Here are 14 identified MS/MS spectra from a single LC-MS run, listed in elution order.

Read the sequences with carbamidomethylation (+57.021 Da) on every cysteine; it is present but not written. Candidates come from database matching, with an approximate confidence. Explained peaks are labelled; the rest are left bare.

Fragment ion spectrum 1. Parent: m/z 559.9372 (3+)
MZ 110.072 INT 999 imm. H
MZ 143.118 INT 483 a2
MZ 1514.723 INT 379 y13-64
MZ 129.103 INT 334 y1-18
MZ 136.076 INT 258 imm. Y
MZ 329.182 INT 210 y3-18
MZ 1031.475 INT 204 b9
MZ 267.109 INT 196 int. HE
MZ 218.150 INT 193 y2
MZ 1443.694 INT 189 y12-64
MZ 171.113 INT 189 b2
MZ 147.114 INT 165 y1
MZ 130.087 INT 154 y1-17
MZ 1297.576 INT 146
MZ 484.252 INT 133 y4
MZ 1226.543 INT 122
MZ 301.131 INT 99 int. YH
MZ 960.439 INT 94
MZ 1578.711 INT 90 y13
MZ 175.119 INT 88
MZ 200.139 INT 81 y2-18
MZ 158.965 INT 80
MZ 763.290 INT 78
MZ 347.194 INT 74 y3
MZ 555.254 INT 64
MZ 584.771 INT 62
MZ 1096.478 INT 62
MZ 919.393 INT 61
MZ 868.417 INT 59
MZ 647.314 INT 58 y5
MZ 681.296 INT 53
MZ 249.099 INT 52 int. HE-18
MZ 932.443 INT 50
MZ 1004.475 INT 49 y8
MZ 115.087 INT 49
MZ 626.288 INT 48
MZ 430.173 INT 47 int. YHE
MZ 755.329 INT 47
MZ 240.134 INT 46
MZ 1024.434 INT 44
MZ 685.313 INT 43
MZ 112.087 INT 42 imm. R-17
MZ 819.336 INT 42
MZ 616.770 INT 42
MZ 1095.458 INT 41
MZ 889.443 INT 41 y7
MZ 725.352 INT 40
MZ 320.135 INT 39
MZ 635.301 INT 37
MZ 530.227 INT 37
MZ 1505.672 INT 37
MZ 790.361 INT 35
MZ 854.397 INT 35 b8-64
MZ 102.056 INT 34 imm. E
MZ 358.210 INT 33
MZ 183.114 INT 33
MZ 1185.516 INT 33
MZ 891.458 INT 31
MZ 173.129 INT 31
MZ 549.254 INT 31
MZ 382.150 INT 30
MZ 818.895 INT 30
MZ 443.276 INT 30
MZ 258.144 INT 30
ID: VAAM(ox)REDELYHEAK 0.99

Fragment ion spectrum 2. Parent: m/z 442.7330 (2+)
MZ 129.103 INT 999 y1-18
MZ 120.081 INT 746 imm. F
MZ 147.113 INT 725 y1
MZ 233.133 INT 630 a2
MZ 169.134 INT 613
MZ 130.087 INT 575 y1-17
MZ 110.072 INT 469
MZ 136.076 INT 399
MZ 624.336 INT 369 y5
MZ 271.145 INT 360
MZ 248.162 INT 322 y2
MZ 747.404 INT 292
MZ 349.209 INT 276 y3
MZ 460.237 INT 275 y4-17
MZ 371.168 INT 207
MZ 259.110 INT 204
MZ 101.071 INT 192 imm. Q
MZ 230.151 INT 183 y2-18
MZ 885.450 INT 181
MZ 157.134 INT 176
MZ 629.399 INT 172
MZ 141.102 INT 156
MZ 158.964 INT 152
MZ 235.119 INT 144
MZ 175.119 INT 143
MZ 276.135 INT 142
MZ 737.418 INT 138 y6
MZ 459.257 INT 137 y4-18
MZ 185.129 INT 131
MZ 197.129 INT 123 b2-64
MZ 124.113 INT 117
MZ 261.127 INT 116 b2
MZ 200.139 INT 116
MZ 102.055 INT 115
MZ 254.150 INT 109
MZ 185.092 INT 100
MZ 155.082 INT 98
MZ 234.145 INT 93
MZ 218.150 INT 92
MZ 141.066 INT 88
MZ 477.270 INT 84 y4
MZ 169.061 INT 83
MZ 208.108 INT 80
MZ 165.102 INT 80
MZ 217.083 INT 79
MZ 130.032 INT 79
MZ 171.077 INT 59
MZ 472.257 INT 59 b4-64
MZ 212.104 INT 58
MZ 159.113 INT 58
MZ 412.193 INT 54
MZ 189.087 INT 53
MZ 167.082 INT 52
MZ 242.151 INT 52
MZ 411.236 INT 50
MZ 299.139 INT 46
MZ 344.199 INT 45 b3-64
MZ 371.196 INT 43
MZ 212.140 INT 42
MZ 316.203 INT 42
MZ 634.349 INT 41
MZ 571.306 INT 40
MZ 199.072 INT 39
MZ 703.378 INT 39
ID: M(ox)LFQTTK 0.99

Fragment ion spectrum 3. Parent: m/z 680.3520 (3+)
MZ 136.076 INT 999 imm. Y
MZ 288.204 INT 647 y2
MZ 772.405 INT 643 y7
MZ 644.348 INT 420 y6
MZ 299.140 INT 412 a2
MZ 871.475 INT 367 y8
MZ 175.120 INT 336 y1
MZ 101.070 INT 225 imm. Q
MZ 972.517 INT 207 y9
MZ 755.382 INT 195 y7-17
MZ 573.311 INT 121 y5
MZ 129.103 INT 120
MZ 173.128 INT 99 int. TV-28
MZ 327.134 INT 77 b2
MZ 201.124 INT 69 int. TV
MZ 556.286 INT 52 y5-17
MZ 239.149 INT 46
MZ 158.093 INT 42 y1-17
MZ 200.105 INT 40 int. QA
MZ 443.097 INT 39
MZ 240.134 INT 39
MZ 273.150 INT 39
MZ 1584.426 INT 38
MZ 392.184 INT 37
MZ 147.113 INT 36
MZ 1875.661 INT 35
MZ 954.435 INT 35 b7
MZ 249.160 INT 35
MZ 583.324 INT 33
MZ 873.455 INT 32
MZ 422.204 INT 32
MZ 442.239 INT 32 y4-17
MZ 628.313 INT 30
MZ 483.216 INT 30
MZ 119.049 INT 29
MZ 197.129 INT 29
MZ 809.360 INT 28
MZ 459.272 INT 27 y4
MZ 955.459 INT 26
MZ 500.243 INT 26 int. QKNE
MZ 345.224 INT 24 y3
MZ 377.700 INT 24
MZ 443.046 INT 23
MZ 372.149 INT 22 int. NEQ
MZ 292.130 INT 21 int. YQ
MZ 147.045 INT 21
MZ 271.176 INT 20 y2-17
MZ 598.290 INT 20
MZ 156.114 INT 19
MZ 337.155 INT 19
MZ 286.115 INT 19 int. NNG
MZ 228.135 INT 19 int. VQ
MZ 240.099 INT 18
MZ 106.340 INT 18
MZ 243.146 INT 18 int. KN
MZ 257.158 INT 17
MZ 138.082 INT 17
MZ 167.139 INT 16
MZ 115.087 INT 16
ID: YYQKNEQLTVQANNGIR 0.99

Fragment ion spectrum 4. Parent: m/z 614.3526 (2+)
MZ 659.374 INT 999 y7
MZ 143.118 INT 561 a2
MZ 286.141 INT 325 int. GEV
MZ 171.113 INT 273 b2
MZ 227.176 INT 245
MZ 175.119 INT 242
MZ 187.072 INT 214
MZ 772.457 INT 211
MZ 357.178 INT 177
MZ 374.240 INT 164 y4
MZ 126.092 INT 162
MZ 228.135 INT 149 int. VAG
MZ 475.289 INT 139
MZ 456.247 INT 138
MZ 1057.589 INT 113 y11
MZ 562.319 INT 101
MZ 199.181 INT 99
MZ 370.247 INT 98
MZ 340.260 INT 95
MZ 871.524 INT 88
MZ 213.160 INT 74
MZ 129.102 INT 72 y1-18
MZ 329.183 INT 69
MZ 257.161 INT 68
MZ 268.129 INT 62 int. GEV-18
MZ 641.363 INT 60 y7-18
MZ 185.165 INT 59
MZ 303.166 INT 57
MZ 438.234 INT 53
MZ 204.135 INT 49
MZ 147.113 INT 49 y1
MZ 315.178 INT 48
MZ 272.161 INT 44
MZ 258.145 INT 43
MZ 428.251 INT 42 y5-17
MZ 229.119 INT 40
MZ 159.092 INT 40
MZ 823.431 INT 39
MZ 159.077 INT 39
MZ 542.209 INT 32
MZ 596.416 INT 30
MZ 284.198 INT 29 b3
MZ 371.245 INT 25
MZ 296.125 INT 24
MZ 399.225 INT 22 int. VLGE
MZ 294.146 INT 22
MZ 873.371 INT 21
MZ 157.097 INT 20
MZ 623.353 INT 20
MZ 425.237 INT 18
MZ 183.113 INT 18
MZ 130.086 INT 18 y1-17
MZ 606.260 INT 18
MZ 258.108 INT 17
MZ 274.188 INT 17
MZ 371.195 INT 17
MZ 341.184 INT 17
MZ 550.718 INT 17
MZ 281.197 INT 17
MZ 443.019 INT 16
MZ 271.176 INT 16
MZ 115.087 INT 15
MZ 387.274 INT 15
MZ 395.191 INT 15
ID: AVLGEVDVAGVAK 0.90

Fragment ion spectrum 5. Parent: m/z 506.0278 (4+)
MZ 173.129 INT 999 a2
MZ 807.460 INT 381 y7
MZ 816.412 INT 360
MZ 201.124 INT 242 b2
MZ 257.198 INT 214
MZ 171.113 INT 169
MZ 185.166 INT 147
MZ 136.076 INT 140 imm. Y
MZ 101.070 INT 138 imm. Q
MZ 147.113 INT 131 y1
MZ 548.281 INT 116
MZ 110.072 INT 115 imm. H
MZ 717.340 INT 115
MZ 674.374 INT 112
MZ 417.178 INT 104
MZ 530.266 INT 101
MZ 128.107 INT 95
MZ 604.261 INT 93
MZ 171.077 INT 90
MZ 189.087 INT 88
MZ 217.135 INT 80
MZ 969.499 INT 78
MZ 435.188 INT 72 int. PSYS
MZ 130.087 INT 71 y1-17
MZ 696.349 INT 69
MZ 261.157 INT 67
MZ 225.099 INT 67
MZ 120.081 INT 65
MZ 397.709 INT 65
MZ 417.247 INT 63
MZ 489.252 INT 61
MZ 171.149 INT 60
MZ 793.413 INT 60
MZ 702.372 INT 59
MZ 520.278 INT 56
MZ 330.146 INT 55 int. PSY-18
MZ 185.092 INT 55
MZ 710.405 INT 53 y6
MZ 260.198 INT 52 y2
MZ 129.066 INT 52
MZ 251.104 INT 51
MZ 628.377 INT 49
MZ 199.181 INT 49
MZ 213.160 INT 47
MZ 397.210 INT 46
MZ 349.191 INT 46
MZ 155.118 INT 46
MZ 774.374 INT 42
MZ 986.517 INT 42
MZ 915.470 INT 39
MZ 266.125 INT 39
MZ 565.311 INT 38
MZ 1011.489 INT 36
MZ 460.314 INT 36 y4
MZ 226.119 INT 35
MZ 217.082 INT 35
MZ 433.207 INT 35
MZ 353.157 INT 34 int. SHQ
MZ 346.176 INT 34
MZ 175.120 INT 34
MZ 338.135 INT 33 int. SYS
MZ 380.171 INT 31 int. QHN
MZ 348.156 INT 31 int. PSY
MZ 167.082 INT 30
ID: TVVLSHQHNPTPSYSLIK 0.90

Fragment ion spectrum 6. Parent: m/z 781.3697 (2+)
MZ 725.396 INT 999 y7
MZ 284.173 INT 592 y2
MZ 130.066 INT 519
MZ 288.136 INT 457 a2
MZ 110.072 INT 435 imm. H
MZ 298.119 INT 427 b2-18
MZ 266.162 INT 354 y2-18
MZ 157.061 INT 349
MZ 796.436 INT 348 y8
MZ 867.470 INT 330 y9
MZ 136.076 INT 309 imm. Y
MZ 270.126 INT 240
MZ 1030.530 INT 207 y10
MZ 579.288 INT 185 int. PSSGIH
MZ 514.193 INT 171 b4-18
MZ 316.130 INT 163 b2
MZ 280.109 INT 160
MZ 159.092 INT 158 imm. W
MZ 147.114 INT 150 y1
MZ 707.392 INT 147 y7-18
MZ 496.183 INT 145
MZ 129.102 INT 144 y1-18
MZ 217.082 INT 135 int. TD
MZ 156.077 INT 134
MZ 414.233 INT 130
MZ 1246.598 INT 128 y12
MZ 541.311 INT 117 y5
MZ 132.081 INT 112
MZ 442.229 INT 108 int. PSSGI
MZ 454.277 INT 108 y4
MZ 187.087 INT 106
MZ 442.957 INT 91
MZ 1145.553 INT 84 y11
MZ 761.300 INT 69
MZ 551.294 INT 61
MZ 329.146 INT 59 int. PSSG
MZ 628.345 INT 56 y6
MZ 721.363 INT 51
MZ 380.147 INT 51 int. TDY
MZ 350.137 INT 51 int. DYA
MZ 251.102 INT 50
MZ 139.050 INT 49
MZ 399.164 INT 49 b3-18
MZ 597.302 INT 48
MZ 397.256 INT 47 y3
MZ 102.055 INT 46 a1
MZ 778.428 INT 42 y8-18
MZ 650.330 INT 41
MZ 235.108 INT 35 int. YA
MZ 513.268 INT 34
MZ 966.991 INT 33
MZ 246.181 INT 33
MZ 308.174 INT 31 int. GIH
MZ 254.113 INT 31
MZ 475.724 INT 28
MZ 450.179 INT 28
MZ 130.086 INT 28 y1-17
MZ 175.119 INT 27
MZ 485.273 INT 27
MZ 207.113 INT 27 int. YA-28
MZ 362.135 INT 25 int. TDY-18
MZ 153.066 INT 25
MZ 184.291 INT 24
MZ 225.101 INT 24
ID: EWTDYAAPSSGIHK 0.99

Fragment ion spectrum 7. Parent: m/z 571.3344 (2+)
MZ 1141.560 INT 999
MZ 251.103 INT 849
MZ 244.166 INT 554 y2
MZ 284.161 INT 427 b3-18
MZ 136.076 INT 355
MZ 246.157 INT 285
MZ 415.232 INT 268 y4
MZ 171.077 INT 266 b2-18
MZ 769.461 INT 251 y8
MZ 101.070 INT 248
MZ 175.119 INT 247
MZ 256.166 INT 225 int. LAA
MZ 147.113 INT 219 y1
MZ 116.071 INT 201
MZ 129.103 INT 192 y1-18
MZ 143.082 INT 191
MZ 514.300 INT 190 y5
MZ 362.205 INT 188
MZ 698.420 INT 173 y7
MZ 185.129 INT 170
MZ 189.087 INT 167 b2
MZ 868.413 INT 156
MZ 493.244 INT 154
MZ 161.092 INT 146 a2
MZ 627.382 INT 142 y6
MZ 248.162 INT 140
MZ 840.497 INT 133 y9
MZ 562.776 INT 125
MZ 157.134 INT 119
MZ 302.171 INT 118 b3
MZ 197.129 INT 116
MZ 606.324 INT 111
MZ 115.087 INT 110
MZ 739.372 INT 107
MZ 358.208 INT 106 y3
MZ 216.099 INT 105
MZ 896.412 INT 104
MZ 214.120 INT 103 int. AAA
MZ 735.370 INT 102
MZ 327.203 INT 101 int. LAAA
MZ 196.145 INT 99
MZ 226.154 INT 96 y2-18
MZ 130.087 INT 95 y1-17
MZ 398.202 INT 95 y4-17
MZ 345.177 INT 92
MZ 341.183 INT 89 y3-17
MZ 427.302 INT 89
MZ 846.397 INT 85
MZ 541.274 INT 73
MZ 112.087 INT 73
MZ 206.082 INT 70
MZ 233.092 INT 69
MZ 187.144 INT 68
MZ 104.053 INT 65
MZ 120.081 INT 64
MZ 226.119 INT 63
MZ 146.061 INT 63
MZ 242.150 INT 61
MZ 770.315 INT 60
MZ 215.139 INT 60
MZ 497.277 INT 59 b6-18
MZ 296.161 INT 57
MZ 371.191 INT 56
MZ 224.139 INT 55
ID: STLAAAIVGNPK 0.99

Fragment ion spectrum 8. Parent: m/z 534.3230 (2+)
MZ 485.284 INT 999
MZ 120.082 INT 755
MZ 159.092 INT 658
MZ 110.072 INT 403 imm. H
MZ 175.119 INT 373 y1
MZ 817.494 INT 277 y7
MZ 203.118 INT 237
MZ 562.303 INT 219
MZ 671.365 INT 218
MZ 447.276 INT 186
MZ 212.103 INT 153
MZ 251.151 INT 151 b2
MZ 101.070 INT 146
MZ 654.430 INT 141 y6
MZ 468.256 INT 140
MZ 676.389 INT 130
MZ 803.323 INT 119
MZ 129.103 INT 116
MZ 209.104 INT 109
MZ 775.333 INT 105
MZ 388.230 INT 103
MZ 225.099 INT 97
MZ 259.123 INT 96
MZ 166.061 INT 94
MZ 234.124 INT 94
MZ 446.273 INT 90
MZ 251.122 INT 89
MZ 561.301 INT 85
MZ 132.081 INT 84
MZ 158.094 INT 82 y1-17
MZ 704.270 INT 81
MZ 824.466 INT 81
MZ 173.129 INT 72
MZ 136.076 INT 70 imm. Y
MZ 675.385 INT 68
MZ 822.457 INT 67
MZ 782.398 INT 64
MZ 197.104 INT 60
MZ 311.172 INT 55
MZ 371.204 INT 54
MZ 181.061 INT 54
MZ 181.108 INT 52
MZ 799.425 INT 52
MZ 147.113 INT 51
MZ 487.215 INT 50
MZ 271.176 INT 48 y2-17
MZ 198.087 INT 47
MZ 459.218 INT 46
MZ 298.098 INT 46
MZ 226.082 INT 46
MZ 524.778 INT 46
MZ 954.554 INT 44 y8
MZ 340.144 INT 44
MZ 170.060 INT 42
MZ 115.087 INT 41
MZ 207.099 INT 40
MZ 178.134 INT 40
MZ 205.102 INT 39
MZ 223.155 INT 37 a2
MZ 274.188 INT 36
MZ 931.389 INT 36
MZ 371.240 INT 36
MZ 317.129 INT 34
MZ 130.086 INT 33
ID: LHYGPLVLR 0.99
Likely co-fragmented peptide: FMAHCGVQWPNVR (3+, m/z 534.59): y2 274.188, y3 388.230, y4 485.284, b4 487.215, y5 671.365, b6 704.270, y6 799.425, b8 931.389

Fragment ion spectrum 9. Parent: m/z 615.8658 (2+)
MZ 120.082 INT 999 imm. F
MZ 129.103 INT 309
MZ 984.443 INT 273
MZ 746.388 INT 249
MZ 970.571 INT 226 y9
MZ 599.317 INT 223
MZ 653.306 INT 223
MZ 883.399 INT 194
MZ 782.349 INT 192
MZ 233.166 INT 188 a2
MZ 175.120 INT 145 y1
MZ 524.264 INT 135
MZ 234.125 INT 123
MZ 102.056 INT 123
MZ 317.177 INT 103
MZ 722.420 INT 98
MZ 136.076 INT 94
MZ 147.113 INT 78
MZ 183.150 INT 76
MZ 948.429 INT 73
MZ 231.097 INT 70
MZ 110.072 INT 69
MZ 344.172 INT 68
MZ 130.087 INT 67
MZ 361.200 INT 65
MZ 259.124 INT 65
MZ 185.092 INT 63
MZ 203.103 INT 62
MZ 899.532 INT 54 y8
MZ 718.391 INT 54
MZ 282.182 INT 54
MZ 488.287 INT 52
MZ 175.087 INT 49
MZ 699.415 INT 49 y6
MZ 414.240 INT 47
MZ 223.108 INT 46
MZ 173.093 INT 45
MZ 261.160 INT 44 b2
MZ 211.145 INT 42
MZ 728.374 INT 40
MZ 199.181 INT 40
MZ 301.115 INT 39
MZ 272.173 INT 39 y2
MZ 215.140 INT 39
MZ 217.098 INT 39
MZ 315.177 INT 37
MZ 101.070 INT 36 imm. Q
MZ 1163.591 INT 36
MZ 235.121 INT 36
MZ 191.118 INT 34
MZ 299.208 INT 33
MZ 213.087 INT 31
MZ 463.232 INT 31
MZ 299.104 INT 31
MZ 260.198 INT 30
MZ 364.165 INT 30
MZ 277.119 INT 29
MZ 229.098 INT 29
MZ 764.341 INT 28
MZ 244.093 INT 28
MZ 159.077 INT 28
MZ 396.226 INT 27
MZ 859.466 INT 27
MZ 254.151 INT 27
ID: FIASLVQSIPR 0.99

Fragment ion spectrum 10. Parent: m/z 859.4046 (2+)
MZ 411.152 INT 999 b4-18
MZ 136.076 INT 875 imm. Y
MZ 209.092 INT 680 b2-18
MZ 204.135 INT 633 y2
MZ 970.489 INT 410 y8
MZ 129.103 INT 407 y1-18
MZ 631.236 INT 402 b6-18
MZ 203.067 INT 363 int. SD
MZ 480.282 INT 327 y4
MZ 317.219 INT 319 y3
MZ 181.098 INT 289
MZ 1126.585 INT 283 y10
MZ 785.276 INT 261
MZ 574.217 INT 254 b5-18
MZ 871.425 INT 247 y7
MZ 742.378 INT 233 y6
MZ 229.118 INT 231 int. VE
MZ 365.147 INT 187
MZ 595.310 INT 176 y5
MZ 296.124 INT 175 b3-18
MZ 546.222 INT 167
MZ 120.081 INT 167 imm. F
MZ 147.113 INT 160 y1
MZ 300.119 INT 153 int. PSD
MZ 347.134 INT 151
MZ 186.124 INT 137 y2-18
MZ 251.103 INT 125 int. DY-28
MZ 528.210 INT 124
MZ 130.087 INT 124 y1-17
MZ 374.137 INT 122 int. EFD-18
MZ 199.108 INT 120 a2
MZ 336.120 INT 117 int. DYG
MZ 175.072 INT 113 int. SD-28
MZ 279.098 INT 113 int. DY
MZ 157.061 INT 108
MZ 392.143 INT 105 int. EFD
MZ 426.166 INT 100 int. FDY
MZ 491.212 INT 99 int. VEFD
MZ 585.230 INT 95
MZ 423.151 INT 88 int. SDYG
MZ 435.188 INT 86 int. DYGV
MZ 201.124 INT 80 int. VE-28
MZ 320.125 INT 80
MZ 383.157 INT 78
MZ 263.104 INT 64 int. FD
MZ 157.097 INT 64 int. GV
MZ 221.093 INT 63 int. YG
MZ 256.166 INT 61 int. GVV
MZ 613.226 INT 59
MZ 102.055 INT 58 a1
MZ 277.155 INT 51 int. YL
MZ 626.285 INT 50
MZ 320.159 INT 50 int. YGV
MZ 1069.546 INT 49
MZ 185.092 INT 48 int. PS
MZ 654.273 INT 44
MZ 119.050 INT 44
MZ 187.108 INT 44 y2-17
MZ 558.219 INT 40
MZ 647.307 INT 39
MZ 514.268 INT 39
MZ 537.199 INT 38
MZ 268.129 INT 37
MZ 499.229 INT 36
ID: EPSDYGVVEFDYLGK 0.99

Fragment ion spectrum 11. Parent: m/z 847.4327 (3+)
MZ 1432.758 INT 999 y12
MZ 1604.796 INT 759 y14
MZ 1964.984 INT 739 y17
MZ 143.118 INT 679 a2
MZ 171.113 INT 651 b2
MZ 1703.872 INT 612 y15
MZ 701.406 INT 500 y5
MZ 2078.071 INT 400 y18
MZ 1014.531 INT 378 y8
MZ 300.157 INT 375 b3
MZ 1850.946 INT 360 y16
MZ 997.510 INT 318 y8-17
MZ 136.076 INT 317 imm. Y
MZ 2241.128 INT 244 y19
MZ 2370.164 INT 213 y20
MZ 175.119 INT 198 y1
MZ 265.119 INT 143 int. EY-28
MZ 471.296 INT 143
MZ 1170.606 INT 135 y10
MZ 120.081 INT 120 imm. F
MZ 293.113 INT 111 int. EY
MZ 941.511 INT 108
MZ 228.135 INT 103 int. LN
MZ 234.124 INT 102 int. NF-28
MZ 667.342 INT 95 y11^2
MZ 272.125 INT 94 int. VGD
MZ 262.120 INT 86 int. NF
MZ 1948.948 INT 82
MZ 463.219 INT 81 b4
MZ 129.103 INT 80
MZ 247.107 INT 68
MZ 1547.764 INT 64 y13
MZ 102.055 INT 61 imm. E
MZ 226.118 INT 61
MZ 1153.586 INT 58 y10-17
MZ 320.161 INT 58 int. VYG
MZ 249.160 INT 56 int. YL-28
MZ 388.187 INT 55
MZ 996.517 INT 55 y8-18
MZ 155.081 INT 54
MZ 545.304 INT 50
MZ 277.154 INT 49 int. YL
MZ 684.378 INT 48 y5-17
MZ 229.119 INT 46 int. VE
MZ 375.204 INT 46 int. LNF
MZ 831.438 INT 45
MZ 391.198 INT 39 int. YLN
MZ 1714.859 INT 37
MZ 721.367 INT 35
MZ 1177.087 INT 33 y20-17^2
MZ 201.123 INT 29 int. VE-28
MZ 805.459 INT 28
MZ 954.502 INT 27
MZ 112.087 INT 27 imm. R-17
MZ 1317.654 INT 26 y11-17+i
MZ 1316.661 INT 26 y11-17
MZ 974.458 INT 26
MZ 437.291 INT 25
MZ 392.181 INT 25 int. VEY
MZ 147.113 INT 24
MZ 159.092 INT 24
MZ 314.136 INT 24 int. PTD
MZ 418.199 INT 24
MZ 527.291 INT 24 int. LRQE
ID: AVEYLNFVGDVYGVPTDLRQER 0.99

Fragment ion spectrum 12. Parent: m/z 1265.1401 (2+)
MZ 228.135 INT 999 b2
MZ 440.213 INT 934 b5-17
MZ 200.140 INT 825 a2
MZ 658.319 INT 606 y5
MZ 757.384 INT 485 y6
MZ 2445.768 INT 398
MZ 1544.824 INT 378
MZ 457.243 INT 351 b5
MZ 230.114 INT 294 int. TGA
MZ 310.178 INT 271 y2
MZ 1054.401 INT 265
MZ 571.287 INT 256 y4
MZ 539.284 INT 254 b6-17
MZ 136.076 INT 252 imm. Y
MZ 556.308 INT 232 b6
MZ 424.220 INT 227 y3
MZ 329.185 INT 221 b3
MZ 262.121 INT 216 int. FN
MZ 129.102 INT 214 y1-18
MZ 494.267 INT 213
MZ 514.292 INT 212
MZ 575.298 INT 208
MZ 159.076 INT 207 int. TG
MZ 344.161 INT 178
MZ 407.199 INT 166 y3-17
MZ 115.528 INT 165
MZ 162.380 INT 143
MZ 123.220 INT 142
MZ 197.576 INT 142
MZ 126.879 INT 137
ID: NLTGAVLYNEIENNGGIVSFNYK 0.90

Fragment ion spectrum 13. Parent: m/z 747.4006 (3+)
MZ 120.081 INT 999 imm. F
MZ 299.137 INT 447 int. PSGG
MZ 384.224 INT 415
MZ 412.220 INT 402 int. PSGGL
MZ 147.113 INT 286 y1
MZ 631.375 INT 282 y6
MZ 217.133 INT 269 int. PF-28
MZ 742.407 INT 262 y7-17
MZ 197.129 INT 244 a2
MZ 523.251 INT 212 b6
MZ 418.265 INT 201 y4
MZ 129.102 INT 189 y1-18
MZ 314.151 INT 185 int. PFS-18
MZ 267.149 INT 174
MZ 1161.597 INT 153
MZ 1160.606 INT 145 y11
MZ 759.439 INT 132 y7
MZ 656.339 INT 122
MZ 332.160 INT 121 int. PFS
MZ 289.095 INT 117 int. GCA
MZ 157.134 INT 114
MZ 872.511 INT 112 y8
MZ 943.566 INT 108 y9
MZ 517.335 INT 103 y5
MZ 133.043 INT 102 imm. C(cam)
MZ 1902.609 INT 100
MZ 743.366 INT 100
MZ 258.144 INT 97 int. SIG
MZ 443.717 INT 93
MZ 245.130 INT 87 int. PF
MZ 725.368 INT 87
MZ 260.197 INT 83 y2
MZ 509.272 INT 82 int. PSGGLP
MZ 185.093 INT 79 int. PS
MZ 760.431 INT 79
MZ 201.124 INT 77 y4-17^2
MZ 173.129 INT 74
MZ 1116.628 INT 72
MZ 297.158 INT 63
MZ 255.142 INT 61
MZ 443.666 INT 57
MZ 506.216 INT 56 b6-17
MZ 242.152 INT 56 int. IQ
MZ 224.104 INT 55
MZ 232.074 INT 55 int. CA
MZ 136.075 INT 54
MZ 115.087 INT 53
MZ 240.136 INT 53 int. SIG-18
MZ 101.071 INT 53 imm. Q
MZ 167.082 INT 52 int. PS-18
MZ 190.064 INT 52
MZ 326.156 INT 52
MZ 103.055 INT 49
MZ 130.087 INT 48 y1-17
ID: (pyro)-QIPSGGLPFSIGCAIQNVGTLK 0.90

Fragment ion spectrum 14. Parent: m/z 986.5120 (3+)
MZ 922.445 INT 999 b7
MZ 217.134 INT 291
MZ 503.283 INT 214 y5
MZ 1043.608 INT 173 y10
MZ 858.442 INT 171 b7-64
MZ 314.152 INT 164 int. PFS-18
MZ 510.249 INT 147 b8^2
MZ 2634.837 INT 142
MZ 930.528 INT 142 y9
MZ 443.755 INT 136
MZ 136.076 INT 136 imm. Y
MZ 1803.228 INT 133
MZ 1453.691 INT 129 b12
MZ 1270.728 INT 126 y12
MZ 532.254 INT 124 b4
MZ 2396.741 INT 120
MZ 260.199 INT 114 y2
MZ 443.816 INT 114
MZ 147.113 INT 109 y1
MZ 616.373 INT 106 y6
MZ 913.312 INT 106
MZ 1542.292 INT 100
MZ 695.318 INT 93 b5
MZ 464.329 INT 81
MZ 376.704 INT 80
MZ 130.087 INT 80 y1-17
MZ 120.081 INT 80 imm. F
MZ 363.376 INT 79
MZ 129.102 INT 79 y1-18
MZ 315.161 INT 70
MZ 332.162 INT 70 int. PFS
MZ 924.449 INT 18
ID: M(ox)RVEYINPFSEAAYNILSQVLGGEIK 0.90

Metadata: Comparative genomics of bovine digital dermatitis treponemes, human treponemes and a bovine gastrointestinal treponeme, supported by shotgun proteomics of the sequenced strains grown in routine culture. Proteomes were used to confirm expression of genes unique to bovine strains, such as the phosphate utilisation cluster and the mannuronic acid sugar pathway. Cell pellets lysed in SDS/DTT with heating and sonication, FASP digestion with trypsin, desalted; nanoLC on a 50 cm C18 column with a 90 min gradient; Q Exactive data-dependent top-10 HCD. The sample: material: cell pellet. The sample was digested using trypsin. Note that the instrument was Q Exactive.